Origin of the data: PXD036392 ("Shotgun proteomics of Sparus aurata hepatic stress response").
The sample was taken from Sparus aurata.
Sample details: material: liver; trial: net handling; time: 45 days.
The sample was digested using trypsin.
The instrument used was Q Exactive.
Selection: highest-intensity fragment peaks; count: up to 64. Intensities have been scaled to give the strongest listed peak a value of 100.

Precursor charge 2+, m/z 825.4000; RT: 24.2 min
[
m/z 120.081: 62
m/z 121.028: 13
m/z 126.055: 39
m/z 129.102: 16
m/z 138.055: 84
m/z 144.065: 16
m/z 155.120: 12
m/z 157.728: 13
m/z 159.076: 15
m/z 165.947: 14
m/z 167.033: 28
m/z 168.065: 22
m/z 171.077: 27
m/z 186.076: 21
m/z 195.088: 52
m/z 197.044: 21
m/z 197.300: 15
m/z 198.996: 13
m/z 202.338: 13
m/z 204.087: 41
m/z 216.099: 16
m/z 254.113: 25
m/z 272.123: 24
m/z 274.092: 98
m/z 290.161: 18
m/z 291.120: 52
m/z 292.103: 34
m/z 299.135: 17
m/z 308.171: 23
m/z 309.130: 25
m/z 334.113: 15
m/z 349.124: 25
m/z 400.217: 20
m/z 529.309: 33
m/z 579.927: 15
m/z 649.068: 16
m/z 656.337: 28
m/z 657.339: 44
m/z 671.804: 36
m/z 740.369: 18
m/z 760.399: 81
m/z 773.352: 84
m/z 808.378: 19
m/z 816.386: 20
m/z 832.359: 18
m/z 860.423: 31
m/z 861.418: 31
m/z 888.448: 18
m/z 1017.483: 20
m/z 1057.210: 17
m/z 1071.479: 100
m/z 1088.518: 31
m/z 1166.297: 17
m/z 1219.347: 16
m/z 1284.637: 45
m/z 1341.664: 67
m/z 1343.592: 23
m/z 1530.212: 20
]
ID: GNHGPVAETEEPVTGR
Reliability: fairly high, 90%
Mods: none | Molecular formula: C68H108N22O26 | Calculated monoisotopic mass: 1648.7805 Da | Matched intensity: 21% | Bonds covered: 6 of 15 | From protein: Phenylalanine-4-hydroxylase (PAH, A0A671WTF0) | Species: Sparus aurata | Order not shown by the fragments: G1-H3, P5-V6, T9-E11, P12-R16
Peak assignments: 291.12 b3-H2O; 292.10 b3-NH3; 309.13 b3; 349.12 b4-NH3; 529.31 y5; 816.39 p-H2O^2; 888.45 y8; 1017.48 y9; 1088.52 y10; 1284.64 y12; 1341.66 y13